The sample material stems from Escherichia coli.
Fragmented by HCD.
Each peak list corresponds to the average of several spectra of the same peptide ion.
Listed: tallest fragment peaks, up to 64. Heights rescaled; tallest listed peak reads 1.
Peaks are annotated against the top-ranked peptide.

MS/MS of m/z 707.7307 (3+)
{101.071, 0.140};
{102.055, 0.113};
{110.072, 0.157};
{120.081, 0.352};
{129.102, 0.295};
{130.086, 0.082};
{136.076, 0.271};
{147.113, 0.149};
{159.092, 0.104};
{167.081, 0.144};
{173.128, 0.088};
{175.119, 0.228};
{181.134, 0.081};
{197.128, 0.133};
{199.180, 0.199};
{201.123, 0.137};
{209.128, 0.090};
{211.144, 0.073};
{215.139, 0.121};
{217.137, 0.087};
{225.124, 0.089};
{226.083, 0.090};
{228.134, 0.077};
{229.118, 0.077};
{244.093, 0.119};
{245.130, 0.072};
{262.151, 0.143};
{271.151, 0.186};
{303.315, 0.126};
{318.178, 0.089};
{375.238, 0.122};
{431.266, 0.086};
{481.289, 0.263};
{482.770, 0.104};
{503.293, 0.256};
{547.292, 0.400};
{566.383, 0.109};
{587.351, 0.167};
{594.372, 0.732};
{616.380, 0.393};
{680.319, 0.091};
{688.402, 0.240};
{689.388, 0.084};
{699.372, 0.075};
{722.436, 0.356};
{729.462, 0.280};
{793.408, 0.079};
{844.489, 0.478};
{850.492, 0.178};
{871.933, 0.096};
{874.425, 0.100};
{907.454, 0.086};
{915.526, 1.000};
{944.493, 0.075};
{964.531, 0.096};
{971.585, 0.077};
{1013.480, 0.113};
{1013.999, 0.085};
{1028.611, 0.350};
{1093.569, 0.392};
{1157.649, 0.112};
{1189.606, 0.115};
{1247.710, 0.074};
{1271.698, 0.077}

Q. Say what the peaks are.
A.
175.12 → y1
262.15 → y2
375.24 → y3
503.29 → y4
616.38 → y5
729.46 → y6
844.49 → y7
915.53 → y8
1028.61 → y9
1157.65 → y10
1271.70 → y11
271.15 → b2
481.29 → b4
594.37 → b5
722.44 → b6
850.49 → b7
964.53 → b8
482.77 → b8^2
1093.57 → b9
547.29 → b9^2
566.38 → a5
173.13 → int. IS-CO
201.12 → int. IS
211.14 → int. PL
226.08 → int. NE-H2O
229.12 → int. DI
244.09 → int. NE
101.07 → immonium Q
102.06 → immonium E

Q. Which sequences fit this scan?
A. RNPLIQQNEIADILQISR
Match confidence: 99%
Close rivals: -

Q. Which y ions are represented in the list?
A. y1, y2, y3, y4, y5, y6, y7, y8, y9, y10 and y11.

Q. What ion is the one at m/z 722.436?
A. The peak at m/z 722.436 is the ion b6, which here means the first 6 residues (RNPLIQ), charge 1+.

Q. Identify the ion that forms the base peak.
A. The m/z 915.526 peak is y8, meaning the last 8 residues (ADILQISR), charge 1+.